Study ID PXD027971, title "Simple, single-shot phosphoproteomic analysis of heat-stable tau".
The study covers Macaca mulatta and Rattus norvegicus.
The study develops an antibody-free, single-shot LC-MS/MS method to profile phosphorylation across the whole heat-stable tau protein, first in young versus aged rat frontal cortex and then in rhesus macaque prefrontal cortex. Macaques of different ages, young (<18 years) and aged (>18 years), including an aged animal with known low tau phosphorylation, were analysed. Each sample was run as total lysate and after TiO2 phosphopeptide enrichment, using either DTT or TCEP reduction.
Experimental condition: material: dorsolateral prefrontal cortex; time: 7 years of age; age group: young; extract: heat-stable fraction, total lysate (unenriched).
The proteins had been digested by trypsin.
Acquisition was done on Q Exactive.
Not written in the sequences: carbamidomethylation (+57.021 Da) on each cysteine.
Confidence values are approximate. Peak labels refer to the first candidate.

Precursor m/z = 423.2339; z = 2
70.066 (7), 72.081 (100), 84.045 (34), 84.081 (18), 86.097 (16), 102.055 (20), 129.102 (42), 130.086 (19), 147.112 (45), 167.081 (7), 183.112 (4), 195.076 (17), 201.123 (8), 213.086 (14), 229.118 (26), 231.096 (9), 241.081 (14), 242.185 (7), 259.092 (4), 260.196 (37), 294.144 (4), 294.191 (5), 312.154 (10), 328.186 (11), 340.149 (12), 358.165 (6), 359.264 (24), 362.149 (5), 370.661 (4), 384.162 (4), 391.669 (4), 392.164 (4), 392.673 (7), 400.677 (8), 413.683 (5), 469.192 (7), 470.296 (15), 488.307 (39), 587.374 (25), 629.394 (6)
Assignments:
147.112  y1 +K
260.196  y2 +L
359.264  y3 +V
488.307  y4 +E
587.374  y5 +V
294.191  y5++
259.092  b2 +EE
129.102  y1-H2O
130.086  y1-NH3
242.185  y2-H2O
470.296  y4-H2O
241.081  b2-H2O
340.149  b3-H2O
469.192  b4-H2O
102.055  a1
231.096  a2
201.123  int(EV-CO)
229.118  int(EV)
328.186  int(VEV)
72.081  V immonium
84.045  E-H2O immonium
84.081  K-NH3 immonium
86.097  L/I immonium
Ranking:
- EEVEVLK (secure)
Molecular formula: C37H64N8O14
Mass error: -1.1 ppm
Bond coverage: 5 of 6